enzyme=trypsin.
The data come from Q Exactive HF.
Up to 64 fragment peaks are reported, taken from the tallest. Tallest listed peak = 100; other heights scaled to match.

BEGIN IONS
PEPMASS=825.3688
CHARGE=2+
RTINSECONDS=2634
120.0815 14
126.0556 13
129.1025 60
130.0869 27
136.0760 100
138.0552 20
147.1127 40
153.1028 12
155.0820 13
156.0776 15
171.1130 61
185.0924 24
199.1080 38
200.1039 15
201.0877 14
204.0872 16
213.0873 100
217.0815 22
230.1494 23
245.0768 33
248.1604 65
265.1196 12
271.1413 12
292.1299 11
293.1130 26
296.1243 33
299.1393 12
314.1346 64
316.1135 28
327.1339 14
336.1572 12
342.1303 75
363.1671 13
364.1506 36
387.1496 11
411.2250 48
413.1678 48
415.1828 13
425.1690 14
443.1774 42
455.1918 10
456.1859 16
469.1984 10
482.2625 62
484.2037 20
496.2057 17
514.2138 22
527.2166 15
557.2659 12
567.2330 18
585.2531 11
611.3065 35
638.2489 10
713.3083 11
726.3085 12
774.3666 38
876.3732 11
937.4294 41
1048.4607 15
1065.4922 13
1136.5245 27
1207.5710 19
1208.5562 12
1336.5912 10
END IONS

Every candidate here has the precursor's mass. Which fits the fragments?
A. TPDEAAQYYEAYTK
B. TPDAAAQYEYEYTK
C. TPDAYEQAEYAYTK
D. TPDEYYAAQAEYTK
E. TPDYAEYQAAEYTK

Answer: A

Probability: 0.99
Annotated peaks: 129.1025 [y1-H2O] | 130.0869 [y1-NH3] | 136.0760 [imm(Y)] | 147.1127 [y1] | 171.1130 [a2] | 185.0924 [PD-CO internal] | 199.1080 [b2] | 200.1039 [AQ internal] | 201.0877 [EA internal] | 213.0873 [PD internal] | 217.0815 [DE-CO internal] | 230.1494 [y2-H2O] | 245.0768 [DE internal] | 248.1604 [y2] | 265.1196 [YT internal] | 271.1413 [AAQ internal] | 292.1299 [QY internal] | 293.1130 [YE internal] | 296.1243 [b3-H2O] | 299.1393 [YY-CO internal] | 314.1346 [b3] | 316.1135 [DEA internal] | 327.1339 [YY internal] | 336.1572 [AYT internal] | 342.1303 [PDE internal] | 363.1671 [AQY internal] | 364.1506 [YEA internal] | 387.1496 [DEAA internal] | 411.2250 [y3] | 413.1678 [PDEA internal] | 415.1828 [a4] | 425.1690 [b4-H2O] | 443.1774 [b4] | 455.1918 [QYY internal] | 482.2625 [y4] | 484.2037 [PDEAA internal] | 496.2057 [b5-H2O] | 514.2138 [b5] | 527.2166 [YYEA internal] | 585.2531 [b6] | 611.3065 [y5] | 713.3083 [b7] | 774.3666 [y6] | 876.3732 [b8] | 937.4294 [y7] | 1048.4607 [y8-NH3] | 1065.4922 [y8] | 1136.5245 [y9] | 1207.5710 [y10]